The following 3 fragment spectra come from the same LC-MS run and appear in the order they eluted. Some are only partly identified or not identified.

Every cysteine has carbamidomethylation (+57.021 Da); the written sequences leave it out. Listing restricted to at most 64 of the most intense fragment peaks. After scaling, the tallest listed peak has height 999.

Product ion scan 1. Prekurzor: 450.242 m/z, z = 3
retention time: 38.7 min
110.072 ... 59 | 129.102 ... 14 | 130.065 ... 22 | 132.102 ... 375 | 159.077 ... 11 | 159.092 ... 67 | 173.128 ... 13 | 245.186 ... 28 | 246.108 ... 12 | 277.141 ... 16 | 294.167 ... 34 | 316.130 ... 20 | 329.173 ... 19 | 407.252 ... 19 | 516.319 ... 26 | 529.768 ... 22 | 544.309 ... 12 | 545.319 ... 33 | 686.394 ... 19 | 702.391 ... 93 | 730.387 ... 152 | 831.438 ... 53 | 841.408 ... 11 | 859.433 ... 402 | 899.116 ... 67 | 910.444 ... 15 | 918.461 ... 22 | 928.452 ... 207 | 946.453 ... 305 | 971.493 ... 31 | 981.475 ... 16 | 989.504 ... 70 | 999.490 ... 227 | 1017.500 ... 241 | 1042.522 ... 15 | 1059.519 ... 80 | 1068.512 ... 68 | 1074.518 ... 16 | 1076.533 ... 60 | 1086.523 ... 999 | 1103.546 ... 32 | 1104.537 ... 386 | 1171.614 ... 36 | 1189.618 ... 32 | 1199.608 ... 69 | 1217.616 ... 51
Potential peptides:
1. HRIHWESASLL	99%
Order taken from the database: H1-R2
Annotation: 132.102: y1, 245.186: y2, 294.167: b2, 407.252: b3, 544.309: b4, 730.387: b5, 859.433: b6, 946.453: b7, 1017.500: b8, 1104.537: b9, 1217.616: b10, 277.141: b2-NH3, 928.452: b7-H2O, 999.490: b8-H2O, 1086.523: b9-H2O, 1199.608: b10-H2O, 516.319: a4, 702.391: a5, 831.438: a6, 989.504: a8, 1076.533: a9, 1189.618: a10, 159.077: int. SA, 246.108: int. SAS, 316.130: int. WE, 110.072: immonium H, 159.092: immonium W

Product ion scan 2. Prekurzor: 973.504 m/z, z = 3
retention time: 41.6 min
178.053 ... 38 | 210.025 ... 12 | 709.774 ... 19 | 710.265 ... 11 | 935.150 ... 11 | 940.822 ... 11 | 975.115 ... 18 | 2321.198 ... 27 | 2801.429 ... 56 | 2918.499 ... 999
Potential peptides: no peptide assigned

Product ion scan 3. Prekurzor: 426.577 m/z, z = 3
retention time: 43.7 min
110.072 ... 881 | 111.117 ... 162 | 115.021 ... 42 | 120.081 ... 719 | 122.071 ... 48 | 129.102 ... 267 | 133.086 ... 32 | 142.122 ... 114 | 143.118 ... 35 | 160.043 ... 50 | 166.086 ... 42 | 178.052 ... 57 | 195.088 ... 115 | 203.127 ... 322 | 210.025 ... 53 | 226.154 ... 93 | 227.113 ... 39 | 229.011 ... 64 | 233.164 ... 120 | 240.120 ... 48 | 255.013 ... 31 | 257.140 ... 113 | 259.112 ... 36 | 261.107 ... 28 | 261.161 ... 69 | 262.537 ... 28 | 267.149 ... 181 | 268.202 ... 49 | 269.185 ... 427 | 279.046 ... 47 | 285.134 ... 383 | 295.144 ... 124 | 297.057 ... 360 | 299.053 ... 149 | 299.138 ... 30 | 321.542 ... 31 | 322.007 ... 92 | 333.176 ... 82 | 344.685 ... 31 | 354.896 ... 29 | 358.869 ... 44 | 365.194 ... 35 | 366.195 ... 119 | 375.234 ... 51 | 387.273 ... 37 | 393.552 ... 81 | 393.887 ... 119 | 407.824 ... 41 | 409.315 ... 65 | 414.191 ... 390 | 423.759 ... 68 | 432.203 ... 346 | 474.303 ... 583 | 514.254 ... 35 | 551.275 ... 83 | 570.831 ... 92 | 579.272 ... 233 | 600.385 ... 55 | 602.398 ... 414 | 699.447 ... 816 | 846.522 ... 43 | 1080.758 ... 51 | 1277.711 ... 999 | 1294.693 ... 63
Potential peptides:
1. HFFFPKSRIV	99%
Order taken from the database: R8-V10
Annotation: 387.273: y3, 474.303: y4, 602.398: y5, 699.447: y6, 846.522: y7, 423.759: y7++, 570.831: y9++, 285.134: b2, 432.203: b3, 579.272: b4, 414.191: b3-H2O, 257.140: a2, 551.275: a4, 1277.711: precursor, 226.154: int. PK, 267.149: int. FF-CO, 295.144: int. FF, 110.072: immonium H, 120.081: immonium F

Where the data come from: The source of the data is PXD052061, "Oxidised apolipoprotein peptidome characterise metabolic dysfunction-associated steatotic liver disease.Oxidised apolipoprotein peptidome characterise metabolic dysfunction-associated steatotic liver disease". The specimen is from Homo sapiens. Sample details: material: serum. Keep in mind that nobody digested this sample with a protease before measuring it. Acquisition instrument: Q Exactive.